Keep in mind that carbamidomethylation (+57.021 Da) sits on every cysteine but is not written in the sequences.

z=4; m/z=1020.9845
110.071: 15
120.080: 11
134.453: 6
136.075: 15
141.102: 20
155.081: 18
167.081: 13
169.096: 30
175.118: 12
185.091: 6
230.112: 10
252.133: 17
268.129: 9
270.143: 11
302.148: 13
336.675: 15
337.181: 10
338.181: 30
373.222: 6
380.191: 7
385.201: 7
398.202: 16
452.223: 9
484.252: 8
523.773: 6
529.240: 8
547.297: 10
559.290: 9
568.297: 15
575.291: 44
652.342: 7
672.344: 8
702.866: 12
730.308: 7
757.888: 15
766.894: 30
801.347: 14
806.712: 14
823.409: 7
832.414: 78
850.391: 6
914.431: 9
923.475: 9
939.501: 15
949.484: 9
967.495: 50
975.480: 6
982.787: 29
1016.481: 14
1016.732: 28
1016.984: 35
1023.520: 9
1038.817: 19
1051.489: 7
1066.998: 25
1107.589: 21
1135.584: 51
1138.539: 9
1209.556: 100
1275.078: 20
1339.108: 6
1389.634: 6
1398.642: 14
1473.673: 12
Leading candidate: RPSYAPPPTPAPATQMPSTPGFVGYNPYSHLAYN(deam)NYR
Est. probability: 80%
Could also be: RPSYAPPPTPAPATQMPSTPGFVGYNPYSHLAYNN(deam)YR (15%)
The peaks do not settle the modification site.
Protein match: SWI/SNF-related matrix-associated actin-dependent regulator of chromatin subfamily E member 1 (SMARCE1, Q969G3)
Protein positions: 4-40
Fragment ions for the leading candidate:
1209.556: y21++
832.414: b16++
1135.584: b11
967.495: b9
575.291: b5
1016.984: precursor-NH3++++ isotope
169.096: int AP
766.894: b15++
338.181: y2
982.787: y26+++
1016.732: precursor-NH3++++
1066.998: y18++
1107.589: a11
1275.078: y22++
141.102: int AP-CO
1038.817: y28+++
155.081: int PG
252.133: int TPA-H2O
398.202: int PATQ
336.675: b6++
757.888: b15-H2O++
136.075: imm(Y)
110.071: imm(H)
568.297: b11++
939.501: a9
1016.481: precursor-H2O++++
801.347: y6
1398.642: y11
806.712: y21+++
167.081: int PS-H2O
302.148: int PGF
175.118: y1
702.866: b14++
1473.673: y26++
270.143: int TPA
120.080: imm(F)
230.112: int TQ
547.297: a5
559.290: b11-H2O++
949.484: b9-H2O
914.431: y7
452.223: y3
484.252: b9++
529.240: int PATQM
672.344: b6
730.308: y5
652.342: b13++
1051.489: y8
823.409: b16-H2O++
385.201: b7++
1389.634: y24++
1339.108: y23++
185.091: int PS
523.773: b10-H2O++
850.391: y22+++

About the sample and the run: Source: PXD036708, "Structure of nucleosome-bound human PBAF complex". The sample derives from Homo sapiens. Conditions of this sample: strain: Expi293F; material: purified recombinant PBAF complex bound to acetylated nucleosome; treatment: DSS cross-linking with ADP-BeF3. The peptides come from proteins digested with trypsin. Tandem mass spectra were obtained on Q Exactive by means of HCD fragmentation.